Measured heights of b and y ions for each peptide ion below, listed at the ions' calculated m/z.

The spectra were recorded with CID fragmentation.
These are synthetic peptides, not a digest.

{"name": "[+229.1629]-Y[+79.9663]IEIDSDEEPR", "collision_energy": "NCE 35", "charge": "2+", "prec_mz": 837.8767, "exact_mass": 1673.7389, "peaks": [[272.172, 300, "y2"], [323.146, 10, "y5²⁺"], [401.214, 70, "y3"], [473.200, 180, "b1"], [480.717, 40, "y8²⁺"], [530.257, 400, "y4"], [586.284, 90, "b2"], [601.780, 20, "y10²⁺"], [645.284, 80, "y5"], [715.327, 260, "b3"], [732.316, 669, "y6"], [828.411, 999, "b4"], [847.343, 70, "y7"], [943.438, 779, "b5"], [960.427, 110, "y8"], [1030.470, 30, "b6"], [1089.469, 60, "y9"], [1145.496, 549, "b7"], [1202.554, 100, "y10"], [1274.539, 120, "b8"], [1403.582, 370, "b9"], [1500.634, 50, "b10"]]}